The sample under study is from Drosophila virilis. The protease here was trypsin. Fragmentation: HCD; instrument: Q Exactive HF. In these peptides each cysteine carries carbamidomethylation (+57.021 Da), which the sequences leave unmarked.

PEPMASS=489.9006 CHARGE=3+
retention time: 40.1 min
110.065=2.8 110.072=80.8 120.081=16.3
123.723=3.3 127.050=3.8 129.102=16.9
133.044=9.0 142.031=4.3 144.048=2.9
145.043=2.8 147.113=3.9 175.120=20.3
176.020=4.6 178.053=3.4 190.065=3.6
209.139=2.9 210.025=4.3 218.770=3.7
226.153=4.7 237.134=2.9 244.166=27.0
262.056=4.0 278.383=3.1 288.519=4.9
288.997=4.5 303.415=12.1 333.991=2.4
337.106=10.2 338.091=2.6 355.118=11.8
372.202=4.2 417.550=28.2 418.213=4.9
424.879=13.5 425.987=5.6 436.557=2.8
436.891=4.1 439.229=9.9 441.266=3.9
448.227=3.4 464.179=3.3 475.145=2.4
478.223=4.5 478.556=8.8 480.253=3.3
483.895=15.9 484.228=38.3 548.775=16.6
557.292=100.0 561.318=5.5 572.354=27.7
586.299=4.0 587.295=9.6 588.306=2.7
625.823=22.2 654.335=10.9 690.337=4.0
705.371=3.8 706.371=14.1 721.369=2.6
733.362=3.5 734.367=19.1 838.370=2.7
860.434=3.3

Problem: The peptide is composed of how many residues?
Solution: The peptide has 11 residues.

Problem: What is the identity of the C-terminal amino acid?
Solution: R (arginine).

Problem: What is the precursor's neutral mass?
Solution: Multiplying (m/z − 1.00728) by 3 gives a neutral mass of 1466.680 Da.

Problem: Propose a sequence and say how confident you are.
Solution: CGHHVCRLCLR (99%)

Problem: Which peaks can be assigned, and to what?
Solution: 175.12 [y1] | 561.32 [y4] | 439.23 [y6(2+)] | 557.29 [y8(2+)] | 625.82 [y9(2+)] | 417.55 [y9(3+)] | 654.34 [y10(2+)] | 436.56 [y10(3+)] | 355.12 [b3] | 480.25 [y7-NH3(2+)] | 548.78 [y8-NH3(2+)] | 337.11 [b3-H2O] | 133.04 [a1] | 190.07 [a2] | 483.90 [precursor-H2O(3+)] | 484.23 [precursor-NH3(3+)] | 209.14 [int. HV-CO] | 237.13 [int. HV] | 110.07 [H immonium] | 436.89 [y10(3+) 13C]